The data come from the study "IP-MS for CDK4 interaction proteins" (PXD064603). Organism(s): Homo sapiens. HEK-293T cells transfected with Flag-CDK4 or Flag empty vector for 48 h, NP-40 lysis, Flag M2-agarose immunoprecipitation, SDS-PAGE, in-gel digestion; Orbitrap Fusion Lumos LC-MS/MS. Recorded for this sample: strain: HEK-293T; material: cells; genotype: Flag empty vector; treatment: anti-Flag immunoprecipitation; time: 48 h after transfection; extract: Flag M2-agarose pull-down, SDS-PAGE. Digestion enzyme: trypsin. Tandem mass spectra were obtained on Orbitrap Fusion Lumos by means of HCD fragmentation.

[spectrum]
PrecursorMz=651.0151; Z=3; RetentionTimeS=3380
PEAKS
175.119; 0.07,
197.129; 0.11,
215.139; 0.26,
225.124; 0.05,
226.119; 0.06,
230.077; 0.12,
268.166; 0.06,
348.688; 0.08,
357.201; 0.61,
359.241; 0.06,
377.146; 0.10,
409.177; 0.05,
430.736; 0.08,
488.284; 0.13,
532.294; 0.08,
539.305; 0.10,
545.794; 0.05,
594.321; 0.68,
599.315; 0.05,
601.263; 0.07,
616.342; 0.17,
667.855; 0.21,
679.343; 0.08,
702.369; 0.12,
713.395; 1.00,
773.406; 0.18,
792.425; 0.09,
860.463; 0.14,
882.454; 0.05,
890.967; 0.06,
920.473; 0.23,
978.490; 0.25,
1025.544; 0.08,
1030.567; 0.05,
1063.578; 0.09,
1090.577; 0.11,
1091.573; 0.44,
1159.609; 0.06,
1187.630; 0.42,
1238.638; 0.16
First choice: GLEELHLEGLFPQELAR, probability 0.99
Molecular formula: C88H139N23O27
Precursor mass error: +1.2 ppm
Cleavages seen: 11 of 16
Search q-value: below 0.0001
Protein: Volume-regulated anion channel subunit LRRC8E (LRRC8E, Q6NSJ5)
Residues: 508-524
Protein's organism: Homo sapiens
Neutral mass: 1950.023 Da
Fragment annotation: 175.12 y1; 226.12 int(PQ); 348.69 y6-NH3++; 357.20 y6++; 359.24 y3; 430.74 y7++; 488.28 y4; 599.32 y5-NH3; 616.34 y5; 679.34 b6; 713.40 y6; 792.43 b7; 860.46 y7; 882.45 y15-NH3++; 890.97 y15++; 978.49 b9; 1030.57 y9; 1063.58 a10; 1091.57 b10; 1159.61 y10; 1238.64 b11